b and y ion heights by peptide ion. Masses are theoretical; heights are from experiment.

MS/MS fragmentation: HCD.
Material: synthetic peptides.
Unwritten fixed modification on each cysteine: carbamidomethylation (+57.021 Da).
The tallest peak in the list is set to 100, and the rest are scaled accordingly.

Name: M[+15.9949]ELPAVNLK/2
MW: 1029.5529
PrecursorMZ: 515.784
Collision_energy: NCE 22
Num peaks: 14
147.113 2 y1
260.197 2 y2
277.085 36 b2
321.203 6 y6^2
374.240 5 y3
377.745 2 y7^2
390.169 57 b3
473.308 2 y4
544.345 2 y5
558.259 1 b5
641.398 100 y6
657.328 7 b6
754.482 22 y7
883.525 4 y8

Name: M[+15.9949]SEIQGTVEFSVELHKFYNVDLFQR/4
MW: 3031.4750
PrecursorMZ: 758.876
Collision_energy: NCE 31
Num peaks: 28
175.119 88 y1
235.075 67 b2
364.117 67 b3
450.246 27 y3
477.201 21 b4
563.330 71 y4
603.321 18 y14^3
662.281 17 b6
665.351 39 y10^2
678.357 78 y5
681.355 17 y16^3
733.881 65 y11^2
752.693 26 b19^3
790.423 41 y12^2
854.944 48 y13^2
862.398 28 b8
891.468 43 y7
904.478 57 y14^2
916.448 19 b16^2
933.476 46 y23^3
947.994 98 y15^2
1021.528 100 y16^2
1054.532 57 y8
1086.050 51 y17^2
1135.584 33 y18^2
1201.600 65 y9
1214.618 53 y20^2
1329.695 42 y10

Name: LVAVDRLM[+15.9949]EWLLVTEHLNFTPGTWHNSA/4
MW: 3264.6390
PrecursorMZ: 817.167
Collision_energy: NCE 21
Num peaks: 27
213.160 33 b2
284.197 7 b3
435.199 43 y8^2
485.723 7 y9^2
522.281 5 b9^2
615.321 12 b10^2
671.863 23 b11^2
728.405 16 b12^2
766.077 8 b19^3
772.337 6 y7
777.939 5 b13^2
799.759 23 b20^3
856.395 10 y15^2
869.390 61 y8
905.929 13 y16^2
961.801 5 y24^3
962.471 31 y17^2
994.824 7 y25^3
1018.056 9 b17^2
1018.503 100 y26^3
1030.527 5 b26^3
1043.555 8 b9
1051.526 8 y27^3
1075.077 18 b18^2
1112.053 5 y19^2
1148.612 16 b19^2
1199.135 14 b20^2

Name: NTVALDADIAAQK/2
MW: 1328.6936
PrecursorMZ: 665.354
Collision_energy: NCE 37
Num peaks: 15
147.113 14 y1
216.098 100 b2
275.171 24 y2
315.166 49 b3
346.208 51 y3
386.203 16 b4
417.246 67 y4
530.330 32 y5
645.357 15 y6
716.394 26 y7
800.378 1 b8
831.421 38 y8
944.505 25 y9
1015.542 37 y10
1114.610 9 y11

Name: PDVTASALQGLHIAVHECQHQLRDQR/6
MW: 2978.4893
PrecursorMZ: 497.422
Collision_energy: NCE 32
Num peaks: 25
175.119 22 y1
213.087 52 b2
303.178 100 y2
312.155 35 b3
413.203 20 b4
414.204 9 y9^3
476.757 4 y7^2
484.240 27 b5
502.904 18 y11^3
540.786 4 y8^2
559.606 10 y13^3
571.272 7 b6
574.306 4 y4
597.301 19 y14^3
620.802 16 y9^2
642.309 7 b7
642.987 24 y15^3
680.682 7 y16^3
685.323 28 y10^2
699.689 47 y17^3
742.375 13 y18^3
753.853 18 y11^2
780.070 6 y19^3
838.905 30 y13^2
895.447 19 y14^2

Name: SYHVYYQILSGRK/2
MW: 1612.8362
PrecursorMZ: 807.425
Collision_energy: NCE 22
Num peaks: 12
388.162 42 b3
447.267 9 y4
487.230 49 b4
560.352 9 y5
650.293 14 b5
682.378 100 y11^2
734.373 27 b12^2
941.415 8 b7
964.557 32 y8
1054.499 7 b8
1127.621 77 y9
1226.689 40 y10

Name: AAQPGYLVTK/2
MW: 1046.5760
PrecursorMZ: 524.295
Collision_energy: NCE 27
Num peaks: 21
136.074 1 immonium Y
143.081 19 b2
147.113 2 y1
248.160 5 y2
271.140 19 b3
340.703 1 y6^2
347.229 4 y3
368.193 1 b4
389.229 9 y7^2
425.214 1 b5
453.258 3 y8^2
460.313 7 y4
488.777 1 y9^2
588.278 1 b6
623.376 1 y5
680.398 6 y6
701.362 1 b7
777.451 100 y7
800.430 1 b8
905.509 2 y8
976.546 1 y9

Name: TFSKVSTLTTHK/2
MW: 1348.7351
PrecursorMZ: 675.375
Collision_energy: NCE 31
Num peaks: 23
147.113 17 y1
249.123 39 b2
284.172 31 y2
336.155 15 b3
385.219 16 y3
464.250 12 b4
486.267 19 y4
507.801 16 y9^2
551.317 58 y10^2
563.319 38 b5
599.351 10 y5
602.322 9 b11^2
624.851 13 y11^2
650.351 4 b6
700.399 14 y6
751.398 3 b7
787.431 100 y7
864.483 3 b8
886.499 76 y8
965.530 3 b9
1014.594 14 y9
1066.578 9 b10
1101.626 49 y10

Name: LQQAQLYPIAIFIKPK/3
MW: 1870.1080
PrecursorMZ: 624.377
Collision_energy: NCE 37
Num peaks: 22
147.113 16 y1
242.150 100 b2
244.166 96 y2
316.710 5 y5^2
370.208 33 b3
372.261 76 y3
441.246 52 b4
485.345 34 y4
513.839 22 y9^2
569.304 61 b5
595.371 5 y10^2
632.413 76 y5
682.388 67 b6
745.497 40 y6
816.534 87 y7
845.452 29 b7
929.618 21 y8
1026.671 89 y9
1189.734 16 y10
1239.710 2 b11
1302.818 7 y11
1430.877 3 y12